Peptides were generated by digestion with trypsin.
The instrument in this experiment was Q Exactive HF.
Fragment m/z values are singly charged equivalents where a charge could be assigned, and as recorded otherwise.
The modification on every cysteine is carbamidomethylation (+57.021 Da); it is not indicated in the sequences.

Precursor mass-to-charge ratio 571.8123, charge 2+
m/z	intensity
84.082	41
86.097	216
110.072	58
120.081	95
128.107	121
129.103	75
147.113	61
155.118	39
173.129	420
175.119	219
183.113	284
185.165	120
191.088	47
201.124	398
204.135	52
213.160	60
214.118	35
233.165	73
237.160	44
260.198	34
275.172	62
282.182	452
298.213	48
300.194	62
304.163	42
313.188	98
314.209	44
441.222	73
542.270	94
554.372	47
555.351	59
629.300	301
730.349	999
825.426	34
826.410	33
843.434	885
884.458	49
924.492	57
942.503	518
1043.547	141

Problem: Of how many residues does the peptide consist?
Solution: A total of 10 residues.

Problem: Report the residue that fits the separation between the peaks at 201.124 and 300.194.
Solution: The peaks are 99.070 apart, matching valine (V) with residue mass 99.068.

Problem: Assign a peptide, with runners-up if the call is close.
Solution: VTVLTSTHER - 99%

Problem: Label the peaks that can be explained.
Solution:
86.097 imm L/I
110.072 imm H
173.129 a2+
175.119 y1+
183.113 b2-H2O+
185.165 internal-VL-CO
201.124 b2+
213.160 internal-VL
282.182 b3-H2O+
300.194 b3+
304.163 y2+
314.209 internal-TVL
441.222 y3+
542.270 y4+
629.300 y5+
730.349 y6+
825.426 y7-H2O+
826.410 y7-NH3+
843.434 y7+
924.492 y8-H2O+
942.503 y8+
1043.547 y9+

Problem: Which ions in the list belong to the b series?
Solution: b2 and b3.

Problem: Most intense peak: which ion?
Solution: The peak at m/z 730.349 is the ion y6+, which here means the last 6 residues (TSTHER), charge 1+.